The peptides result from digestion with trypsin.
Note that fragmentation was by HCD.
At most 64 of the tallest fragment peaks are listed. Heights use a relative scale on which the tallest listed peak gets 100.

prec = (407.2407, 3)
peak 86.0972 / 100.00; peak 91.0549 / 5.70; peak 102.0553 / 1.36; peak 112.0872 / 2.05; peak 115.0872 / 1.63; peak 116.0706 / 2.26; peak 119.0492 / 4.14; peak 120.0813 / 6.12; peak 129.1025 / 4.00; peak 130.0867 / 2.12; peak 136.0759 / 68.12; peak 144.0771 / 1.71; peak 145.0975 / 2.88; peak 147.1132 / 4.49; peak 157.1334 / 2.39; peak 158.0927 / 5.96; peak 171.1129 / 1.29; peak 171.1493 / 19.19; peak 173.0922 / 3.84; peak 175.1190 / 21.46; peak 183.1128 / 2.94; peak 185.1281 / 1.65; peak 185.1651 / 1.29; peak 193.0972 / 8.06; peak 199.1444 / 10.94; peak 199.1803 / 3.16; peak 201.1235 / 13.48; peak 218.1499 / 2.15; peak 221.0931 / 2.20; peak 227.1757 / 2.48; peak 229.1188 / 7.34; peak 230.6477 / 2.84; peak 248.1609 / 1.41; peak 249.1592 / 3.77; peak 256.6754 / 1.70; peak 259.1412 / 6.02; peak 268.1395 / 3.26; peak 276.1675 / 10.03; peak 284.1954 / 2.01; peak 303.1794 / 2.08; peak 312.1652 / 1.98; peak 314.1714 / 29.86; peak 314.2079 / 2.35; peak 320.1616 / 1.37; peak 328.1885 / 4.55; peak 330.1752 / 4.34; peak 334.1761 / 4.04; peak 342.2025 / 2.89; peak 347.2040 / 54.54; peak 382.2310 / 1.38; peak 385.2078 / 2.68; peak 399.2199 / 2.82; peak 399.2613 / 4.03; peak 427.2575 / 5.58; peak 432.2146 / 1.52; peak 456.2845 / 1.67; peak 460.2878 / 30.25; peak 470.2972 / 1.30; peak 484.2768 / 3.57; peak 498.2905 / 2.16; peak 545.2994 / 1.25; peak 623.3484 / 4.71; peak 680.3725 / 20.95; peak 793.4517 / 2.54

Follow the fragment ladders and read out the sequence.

The precursor sits at m/z 407.2407 with charge 3+, so the neutral mass is 1218.700 Da.

Stepping through the y ions from the C-terminus, beginning from water plus a proton (19.018):
y1 175.1190: +156.1012 = R
y2 276.1675: +101.0485 = T
y3 347.2040: +71.0365 = A
y4 460.2878: +113.0838 = L/I
y5 623.3484: +163.0606 = Y
y6 680.3725: +57.0241 = G
y7 793.4517: +113.0792 = L/I
The last y ion falls 426.26 short of MH+, which corresponds to a gap that this step does not resolve

b series read N-terminus first; origin at a proton (1.007):
b2 199.1444: +198.1371 = tentatively V + V
b3 314.1714: +115.0270 = D
b4 427.2575: +113.0861 = L/I

The steps fix [gap 198.1371]DLLGYLATR, where a mass stands for residues that they leave open. L is written for L/I.

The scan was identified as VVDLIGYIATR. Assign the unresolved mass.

Gap 198.1371 -> VV (198.137)
Peptide mass: 1218.697 Da (calculated).

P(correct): 99%
Fragment ions:
86.0972 imm L/I
112.0872 imm R-NH3
136.0759 imm Y
145.0975 AT-CO internal
157.1334 IA-CO internal
158.0927 y1-NH3
171.1129 IG internal
171.1493 a2
173.0922 AT internal
175.1190 y1
185.1281 IA internal
193.0972 GY-CO internal
199.1444 b2
199.1803 LI-CO internal
201.1235 DL-CO internal
221.0931 GY internal
227.1757 LI internal
229.1188 DL internal
230.6477 y4^2
259.1412 y2-NH3
276.1675 y2
284.1954 LIG internal
314.1714 b3
328.1885 VDL internal
330.1752 y3-NH3
334.1761 IGY internal
342.2025 DLI internal
347.2040 y3
399.2613 a4
427.2575 b4
460.2878 y4
623.3484 y5
680.3725 y6
793.4517 y7